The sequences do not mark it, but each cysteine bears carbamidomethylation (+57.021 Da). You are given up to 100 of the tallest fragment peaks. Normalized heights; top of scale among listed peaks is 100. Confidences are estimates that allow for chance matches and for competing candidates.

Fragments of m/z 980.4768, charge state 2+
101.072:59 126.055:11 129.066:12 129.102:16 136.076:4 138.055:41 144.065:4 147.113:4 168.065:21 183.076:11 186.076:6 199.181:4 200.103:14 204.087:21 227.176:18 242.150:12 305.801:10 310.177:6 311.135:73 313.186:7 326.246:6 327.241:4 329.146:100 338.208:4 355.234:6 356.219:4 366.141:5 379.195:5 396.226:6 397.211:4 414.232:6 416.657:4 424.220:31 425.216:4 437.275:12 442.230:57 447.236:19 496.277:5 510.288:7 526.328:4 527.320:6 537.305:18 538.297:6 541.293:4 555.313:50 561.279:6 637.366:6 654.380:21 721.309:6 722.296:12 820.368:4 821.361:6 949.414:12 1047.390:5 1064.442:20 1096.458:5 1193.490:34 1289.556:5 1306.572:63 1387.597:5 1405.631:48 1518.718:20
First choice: EAQLLVIEN(+0.98)EVCNHYK - probable
Explained intensity: 76%
Protein match: Apolipoprotein(a) (LPA, P08519)
Organism: Homo sapiens
Order not fixed by the main ion series: E1-Q3
Explained peaks: 147.113: y1, 310.177: y2, 447.236: y3, 561.279: y4, 721.309: y5, 820.368: y6, 949.414: y7, 1064.442: y8, 1193.490: y9, 1306.572: y10, 1405.631: y11, 1518.718: y12, 329.146: b3, 442.230: b4, 555.313: b5, 654.380: b6, 129.102: y1-H2O, 1289.556: y10-NH3, 183.076: b2-H2O, 311.135: b3-H2O, 424.220: b4-H2O, 537.305: b5-H2O, 414.232: a4, 527.320: a5, 199.181: internal-LL-CO, 200.103: internal-AQ, 227.176: internal-LL, 242.150: internal-QL, 313.186: internal-AQL, 326.246: internal-LLV, 355.234: internal-QLL, 101.072: Imm-Q, 136.076: Imm-Y

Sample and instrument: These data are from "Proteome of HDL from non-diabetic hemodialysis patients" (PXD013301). The sample is from Homo sapiens. Protease for the digest: trypsin. Acquired on Q Exactive.